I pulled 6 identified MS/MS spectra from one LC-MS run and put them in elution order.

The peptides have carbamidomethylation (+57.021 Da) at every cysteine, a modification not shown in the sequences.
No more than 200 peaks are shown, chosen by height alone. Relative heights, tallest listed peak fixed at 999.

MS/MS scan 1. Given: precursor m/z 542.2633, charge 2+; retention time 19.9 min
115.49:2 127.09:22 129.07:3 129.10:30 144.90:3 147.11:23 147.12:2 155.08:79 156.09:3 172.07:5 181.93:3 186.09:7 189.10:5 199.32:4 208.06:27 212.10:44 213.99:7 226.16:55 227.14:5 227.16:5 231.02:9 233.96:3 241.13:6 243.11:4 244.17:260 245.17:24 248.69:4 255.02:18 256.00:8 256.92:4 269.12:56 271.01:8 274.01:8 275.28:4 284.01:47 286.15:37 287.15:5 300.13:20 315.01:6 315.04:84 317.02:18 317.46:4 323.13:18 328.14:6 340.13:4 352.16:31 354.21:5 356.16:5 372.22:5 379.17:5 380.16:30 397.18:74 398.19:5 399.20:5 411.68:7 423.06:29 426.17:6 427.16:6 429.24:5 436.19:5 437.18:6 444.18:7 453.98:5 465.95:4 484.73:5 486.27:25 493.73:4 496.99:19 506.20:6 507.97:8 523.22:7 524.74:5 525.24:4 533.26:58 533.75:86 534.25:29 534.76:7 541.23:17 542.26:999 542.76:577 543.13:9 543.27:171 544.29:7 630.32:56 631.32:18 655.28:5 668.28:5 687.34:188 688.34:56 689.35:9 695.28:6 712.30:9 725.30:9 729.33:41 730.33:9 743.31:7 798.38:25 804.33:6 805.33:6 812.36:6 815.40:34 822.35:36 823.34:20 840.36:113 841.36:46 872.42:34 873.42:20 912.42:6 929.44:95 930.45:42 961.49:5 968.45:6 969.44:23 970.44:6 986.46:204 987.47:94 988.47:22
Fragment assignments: y1 147.11 | y2 244.17 | y3 372.22 | y4 429.24 | y5 486.27 | y7 630.32 | y8 687.34 | y9 815.40 | y10 872.42 | y11 929.44 | y12 986.46 | y12^2+ 493.73 | b2 155.08 | b3 212.10 | b4 269.12 | b5 397.18 | b9 655.28 | b10 712.30 | b11 840.36 | y1-18 129.10 | y2-18 226.16 | y2-17 227.14 | y3-18 354.21 | y9-17 798.38 | y9-18^2+ 399.20 | y11-17 912.42 | y12-18 968.45 | y12-17 969.44 | y12-18^2+ 484.73 | b5-18 379.17 | b5-17 380.16 | b6-18 436.19 | b6-17 437.18 | b7-18 523.22 | b10-17 695.28 | b11-18 822.35 | a2 127.09 | a4 241.13 | a11 812.36 | prec-18^2+ 533.26 | prec-17^2+ 533.75 | prec^2+ 542.26 | GGG internal 172.07 | GQ internal 186.09 | GGQ internal 243.11 | GGGQ internal 300.13 | b2 isotope 156.09 | y2-18 isotope 227.16 | y2 isotope 245.17 | b5 isotope 398.19 | prec-17^2+ isotope 534.25 | prec-17^2+ 2nd isotope 534.76 | prec^2+ isotope 542.76 | prec^2+ 2nd isotope 543.27 | y7 isotope 631.32 | y8 isotope 688.34 | y8 2nd isotope 689.35 | b11 isotope 841.36 | y10 isotope 873.42 | y11 isotope 930.45 | y12-17 isotope 970.44 | y12 isotope 987.47 | y12 2nd isotope 988.47
Suggested sequence: PGGGQGSGGGQPK [confident, 99%]
Share of listed intensity explained: 86%
Bonds covered: 11 of 12
Organism: Homo sapiens

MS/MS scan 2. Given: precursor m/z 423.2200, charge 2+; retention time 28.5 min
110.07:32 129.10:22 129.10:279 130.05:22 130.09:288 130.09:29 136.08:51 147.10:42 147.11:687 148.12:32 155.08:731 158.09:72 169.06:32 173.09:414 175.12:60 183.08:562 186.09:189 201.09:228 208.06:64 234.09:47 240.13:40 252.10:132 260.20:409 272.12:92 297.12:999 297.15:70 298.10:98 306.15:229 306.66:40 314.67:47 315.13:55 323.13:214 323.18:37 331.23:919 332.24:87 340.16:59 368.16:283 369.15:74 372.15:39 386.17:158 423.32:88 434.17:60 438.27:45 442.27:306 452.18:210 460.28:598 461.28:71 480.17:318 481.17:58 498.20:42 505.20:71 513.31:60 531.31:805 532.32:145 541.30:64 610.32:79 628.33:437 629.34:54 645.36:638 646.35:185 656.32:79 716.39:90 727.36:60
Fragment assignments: y1 147.11 | y2 260.20 | y3 331.23 | y4 460.28 | y5 531.31 | y6 645.36 | y6^2+ 323.18 | y7 716.39 | b2 201.09 | b3 315.13 | b4 386.17 | y1-18 129.10 | y1-17 130.09 | y4-18 442.27 | y5-18 513.31 | y6-17 628.33 | y6-17^2+ 314.67 | b2-18 183.08 | b3-18 297.12 | b4-18 368.16 | a2 173.09 | AN-28 internal 158.09 | AN internal 186.09 | AEA internal 272.12 | y1 isotope 148.12 | y3 isotope 332.24 | y4 isotope 461.28 | y5 isotope 532.32 | y6-17 isotope 629.34 | y6 isotope 646.35
Suggested sequence: EANAEALK [fairly confident, 90%]
Share of listed intensity explained: 74%
Bonds covered: 7 of 7
Organism: Homo sapiens

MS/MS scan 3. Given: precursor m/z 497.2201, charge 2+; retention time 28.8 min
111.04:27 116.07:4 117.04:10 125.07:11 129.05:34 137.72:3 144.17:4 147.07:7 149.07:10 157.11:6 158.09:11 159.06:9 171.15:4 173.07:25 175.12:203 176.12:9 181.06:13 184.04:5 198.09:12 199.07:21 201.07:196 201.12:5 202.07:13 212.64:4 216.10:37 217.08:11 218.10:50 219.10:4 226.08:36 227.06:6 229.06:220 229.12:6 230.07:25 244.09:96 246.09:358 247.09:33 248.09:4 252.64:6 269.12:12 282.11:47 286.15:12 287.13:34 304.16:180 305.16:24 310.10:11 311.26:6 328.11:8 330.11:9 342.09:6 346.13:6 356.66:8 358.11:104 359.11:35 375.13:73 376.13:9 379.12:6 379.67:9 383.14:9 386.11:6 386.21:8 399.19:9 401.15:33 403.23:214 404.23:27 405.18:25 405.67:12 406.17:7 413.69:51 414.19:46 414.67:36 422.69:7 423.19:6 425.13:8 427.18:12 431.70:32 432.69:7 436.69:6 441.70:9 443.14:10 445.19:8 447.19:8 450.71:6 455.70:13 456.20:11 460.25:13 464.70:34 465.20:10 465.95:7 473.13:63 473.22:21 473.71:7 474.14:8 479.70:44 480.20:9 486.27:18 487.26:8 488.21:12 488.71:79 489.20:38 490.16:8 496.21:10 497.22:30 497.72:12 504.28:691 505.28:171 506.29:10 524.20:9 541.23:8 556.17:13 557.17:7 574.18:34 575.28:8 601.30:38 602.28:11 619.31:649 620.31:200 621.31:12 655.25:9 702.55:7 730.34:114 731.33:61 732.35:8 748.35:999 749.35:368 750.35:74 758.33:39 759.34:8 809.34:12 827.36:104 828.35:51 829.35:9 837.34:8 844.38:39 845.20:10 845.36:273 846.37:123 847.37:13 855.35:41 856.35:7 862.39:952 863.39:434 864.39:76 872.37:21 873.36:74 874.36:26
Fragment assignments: y1 175.12 | y2 304.16 | y3 403.23 | y4 504.28 | y4^2+ 252.64 | y5 619.31 | y6 748.35 | y7 862.39 | y7^2+ 431.70 | b2 246.09 | b3 375.13 | b4 490.16 | y1-18 157.11 | y1-17 158.09 | y2-18 286.15 | y2-17 287.13 | y3-17 386.21 | y4-18 486.27 | y5-18 601.30 | y5-17 602.28 | y6-18 730.34 | y7-18 844.38 | y7-17 845.36 | y7-18^2+ 422.69 | y7-17^2+ 423.19 | b2-17 229.06 | b3-17 358.11 | b4-17 473.13 | b5-17 574.18 | a2 218.10 | prec-18^2+ 488.21 | prec-17^2+ 488.71 | prec^2+ 497.22 | DT-18 internal 199.07 | TV internal 201.12 | NE-28 internal 216.10 | DT internal 217.08 | NE-18 internal 226.08 | VE internal 229.12 | NE internal 244.09 | EDT-18 internal 328.11 | EDT internal 346.13 | EDTV internal 445.19 | y1 isotope 176.12 | a2 isotope 219.10 | b2-17 isotope 230.07 | b2 isotope 247.09 | y2 isotope 305.16 | b3 isotope 376.13 | y3 isotope 404.23 | b4-17 isotope 474.14 | prec-17^2+ isotope 489.20 | prec^2+ isotope 497.72 | y4 isotope 505.28 | y4 2nd isotope 506.29 | y5 isotope 620.31 | y5 2nd isotope 621.31 | y6 isotope 749.35 | y6 2nd isotope 750.35 | y7-17 isotope 846.37 | y7-17 2nd isotope 847.37 | y7 isotope 863.39 | y7 2nd isotope 864.39
Suggested sequence: MNEDTVER [confident, 99%]
Share of listed intensity explained: 83%
Bonds covered: 7 of 7
Organism: Homo sapiens

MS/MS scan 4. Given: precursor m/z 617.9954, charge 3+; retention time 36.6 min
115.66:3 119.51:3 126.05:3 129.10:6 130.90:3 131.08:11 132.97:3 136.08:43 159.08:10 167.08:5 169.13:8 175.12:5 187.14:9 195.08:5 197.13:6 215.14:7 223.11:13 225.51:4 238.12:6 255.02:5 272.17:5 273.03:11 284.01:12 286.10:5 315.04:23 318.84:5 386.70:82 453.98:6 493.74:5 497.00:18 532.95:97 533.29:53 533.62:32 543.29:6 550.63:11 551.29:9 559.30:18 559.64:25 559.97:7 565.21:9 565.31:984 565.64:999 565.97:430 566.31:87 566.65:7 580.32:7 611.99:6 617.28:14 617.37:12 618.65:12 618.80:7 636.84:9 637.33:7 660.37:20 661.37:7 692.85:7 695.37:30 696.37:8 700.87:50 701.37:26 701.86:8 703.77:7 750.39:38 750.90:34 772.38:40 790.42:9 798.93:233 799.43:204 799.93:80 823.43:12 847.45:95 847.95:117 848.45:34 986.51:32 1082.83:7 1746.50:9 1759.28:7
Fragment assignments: y1 175.12 | y2 272.17 | y6 660.37 | y12^2+ 636.84 | y13^2+ 700.87 | y14^2+ 750.39 | y15^2+ 798.93 | y15^3+ 532.95 | y16^2+ 847.45 | y16^3+ 565.31 | b2 159.08 | y15-17^2+ 790.42 | b3-18 238.12 | a2 131.08 | prec-18^3+ 611.99 | y15^3+ isotope 533.29 | y15^3+ 2nd isotope 533.62 | y16^3+ isotope 565.64 | y16^3+ 2nd isotope 565.97 | y16^3+ 3rd isotope 566.31 | y6 isotope 661.37 | y13^2+ isotope 701.37 | y14^2+ isotope 750.90 | y15^2+ isotope 799.43 | y15^2+ 2nd isotope 799.93 | y16^2+ isotope 847.95 | y16^2+ 2nd isotope 848.45
Suggested sequence: ASPPVQNGGLRDSSLTPR [fairly confident, 90%]
Share of listed intensity explained: 86%
Bonds covered: 8 of 17
Organism: Homo sapiens

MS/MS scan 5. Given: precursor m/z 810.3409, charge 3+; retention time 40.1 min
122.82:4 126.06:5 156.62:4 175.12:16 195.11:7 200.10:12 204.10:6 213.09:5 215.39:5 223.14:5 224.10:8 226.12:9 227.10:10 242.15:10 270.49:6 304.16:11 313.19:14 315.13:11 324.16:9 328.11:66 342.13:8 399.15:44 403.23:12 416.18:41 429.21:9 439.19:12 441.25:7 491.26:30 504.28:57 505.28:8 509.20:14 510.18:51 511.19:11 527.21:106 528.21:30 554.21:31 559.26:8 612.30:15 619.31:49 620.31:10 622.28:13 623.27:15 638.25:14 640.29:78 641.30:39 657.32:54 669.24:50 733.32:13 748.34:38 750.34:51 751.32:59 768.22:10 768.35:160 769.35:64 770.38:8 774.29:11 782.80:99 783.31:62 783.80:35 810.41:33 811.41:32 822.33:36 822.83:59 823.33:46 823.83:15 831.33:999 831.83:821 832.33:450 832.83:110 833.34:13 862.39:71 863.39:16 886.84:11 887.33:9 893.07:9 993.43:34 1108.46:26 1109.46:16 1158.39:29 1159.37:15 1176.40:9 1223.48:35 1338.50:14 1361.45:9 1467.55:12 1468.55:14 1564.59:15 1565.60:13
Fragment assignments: y1 175.12 | y2 304.16 | y3 403.23 | y4 504.28 | y5 619.31 | y6 748.34 | y7 862.39 | y8 993.43 | y9 1108.46 | y10 1223.48 | y11 1338.50 | y12 1467.55 | y13 1564.59 | y13^2+ 782.80 | y14^2+ 831.33 | b2 213.09 | b3 328.11 | b4 399.15 | b5 527.21 | b6 640.29 | b7 768.35 | y13-17^2+ 774.29 | y14-18^2+ 822.33 | y15-17^2+ 886.84 | b5-18 509.20 | b5-17 510.18 | b6-18 622.28 | b6-17 623.27 | b7-18 750.34 | b7-17 751.32 | a6 612.30 | PP internal 195.11 | AQ internal 200.10 | QP internal 226.12 | PE internal 227.10 | QL internal 242.15 | AQL internal 313.19 | DAQ internal 315.13 | PPE internal 324.16 | PED internal 342.13 | AQLQ internal 441.25 | PPEDD internal 554.21 | PPEDDD internal 669.24 | y4 isotope 505.28 | b5 isotope 528.21 | y5 isotope 620.31 | b6 isotope 641.30 | b7 isotope 769.35 | y13^2+ isotope 783.31 | y13^2+ 2nd isotope 783.80 | y14-18^2+ isotope 822.83 | y14^2+ isotope 831.83 | y14^2+ 2nd isotope 832.33 | y14^2+ 3rd isotope 832.83 | y7 isotope 863.39 | y9 isotope 1109.46 | y12 isotope 1468.55 | y13 isotope 1565.60
Suggested sequence: PDDAQLQPPEDDDMNEDTVER [confident, 99%]
Share of listed intensity explained: 90%
Bonds covered: 19 of 20
Organism: Homo sapiens

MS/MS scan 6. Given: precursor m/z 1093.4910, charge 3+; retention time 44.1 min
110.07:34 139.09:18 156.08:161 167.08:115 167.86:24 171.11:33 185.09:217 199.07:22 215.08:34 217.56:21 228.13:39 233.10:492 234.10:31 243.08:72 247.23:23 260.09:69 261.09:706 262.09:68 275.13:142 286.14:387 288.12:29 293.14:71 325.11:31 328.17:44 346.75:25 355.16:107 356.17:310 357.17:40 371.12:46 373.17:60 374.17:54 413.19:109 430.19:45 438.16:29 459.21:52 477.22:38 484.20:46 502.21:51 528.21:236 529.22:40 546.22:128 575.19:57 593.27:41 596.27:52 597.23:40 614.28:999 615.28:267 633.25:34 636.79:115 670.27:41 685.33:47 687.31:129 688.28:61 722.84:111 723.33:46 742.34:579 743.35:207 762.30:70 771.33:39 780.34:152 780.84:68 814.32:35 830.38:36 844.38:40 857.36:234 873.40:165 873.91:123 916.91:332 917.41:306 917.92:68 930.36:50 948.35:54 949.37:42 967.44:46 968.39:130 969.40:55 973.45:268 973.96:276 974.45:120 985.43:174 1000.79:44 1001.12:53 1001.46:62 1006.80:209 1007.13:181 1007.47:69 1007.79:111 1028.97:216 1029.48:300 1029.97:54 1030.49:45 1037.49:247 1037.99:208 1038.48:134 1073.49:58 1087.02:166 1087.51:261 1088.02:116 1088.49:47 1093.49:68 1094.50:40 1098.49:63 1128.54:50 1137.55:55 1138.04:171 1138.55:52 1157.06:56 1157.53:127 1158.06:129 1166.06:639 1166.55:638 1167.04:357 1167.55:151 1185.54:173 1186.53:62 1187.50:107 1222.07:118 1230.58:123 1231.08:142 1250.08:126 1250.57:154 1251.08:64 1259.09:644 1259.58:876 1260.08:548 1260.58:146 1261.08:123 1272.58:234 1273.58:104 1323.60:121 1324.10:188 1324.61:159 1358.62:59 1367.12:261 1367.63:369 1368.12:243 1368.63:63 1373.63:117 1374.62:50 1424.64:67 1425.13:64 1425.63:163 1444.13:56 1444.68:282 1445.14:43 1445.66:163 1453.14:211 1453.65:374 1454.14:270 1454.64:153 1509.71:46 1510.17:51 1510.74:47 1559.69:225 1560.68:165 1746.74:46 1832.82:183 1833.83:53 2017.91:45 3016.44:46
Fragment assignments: y1 156.08 | y2 293.14 | y3 430.19 | y5 614.28 | y6 685.33 | y7 742.34 | y8 857.36 | y9 985.43 | y10 1098.49 | y11 1185.54 | y11^2+ 593.27 | y12 1272.58 | y12^2+ 636.79 | y13 1373.63 | y13^2+ 687.31 | y14 1444.68 | y14^2+ 722.84 | y15 1559.69 | y15^2+ 780.34 | y17^2+ 873.40 | y18 1832.82 | y18^2+ 916.91 | y19^2+ 973.45 | y20^2+ 1037.49 | y21^2+ 1087.02 | y22^2+ 1137.55 | y23^2+ 1166.06 | y24^2+ 1230.58 | y25^2+ 1259.09 | y26^2+ 1323.60 | y27^2+ 1367.12 | y28^2+ 1424.64 | y29^2+ 1453.14 | y30^2+ 1509.71 | b2 261.09 | b5 546.22 | b6 633.25 | b7 762.30 | b9 948.35 | y2-18 275.13 | y5-18 596.27 | y9-17 968.39 | y9-18^2+ 484.20 | y15-18^2+ 771.33 | y20-17^2+ 1028.97 | y22-18^2+ 1128.54 | y23-18^2+ 1157.06 | y23-17^2+ 1157.53 | y24-17^2+ 1222.07 | y25-18^2+ 1250.08 | y27-17^2+ 1358.62 | y29-18^2+ 1444.13 | b2-18 243.08 | b3-18 356.17 | b4-18 413.19 | b5-18 528.21 | b9-18 930.36 | b12-18 1187.50 | a2 233.10 | prec^3+ 1093.49 | PS-18 internal 167.08 | LG internal 171.11 | PS internal 185.09 | VQ internal 228.13 | GDS internal 260.09 | LGD internal 286.14 | LGDS internal 373.17 | PSHH internal 459.21 | H immonium 110.07 | b2 isotope 262.09 | b3-18 isotope 357.17 | b5-18 isotope 529.22 | y14^2+ isotope 723.33 | y7 isotope 743.35 | y15^2+ isotope 780.84 | y18^2+ isotope 917.41 | y18^2+ 2nd isotope 917.92 | y9-17 isotope 969.40 | y20-17^2+ isotope 1029.48 | y20^2+ isotope 1037.99 | y23^2+ isotope 1166.55 | y11 isotope 1186.53 | y24^2+ isotope 1231.08 | y25-18^2+ isotope 1250.57 | y25-18^2+ 2nd isotope 1251.08 | y25^2+ isotope 1259.58 | y25^2+ 2nd isotope 1260.08 | y25^2+ 3rd isotope 1260.58 | y12 isotope 1273.58 | y26^2+ isotope 1324.10 | y26^2+ 2nd isotope 1324.61 | y27^2+ isotope 1367.63 | y27^2+ 2nd isotope 1368.12 | y27^2+ 3rd isotope 1368.63 | y28^2+ isotope 1425.13 | y28^2+ 2nd isotope 1425.63 | y29^2+ isotope 1453.65 | y15 isotope 1560.68 | y18 isotope 1833.83
Suggested sequence: EMLGDSEGEGTVQLSSVDATSSLQDGAPSHHH [confident, 99%]
Share of listed intensity explained: 78%
Bonds covered: 28 of 31
Organism: Homo sapiens

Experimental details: organism=Homo sapiens. Which fragmentation method? HCD.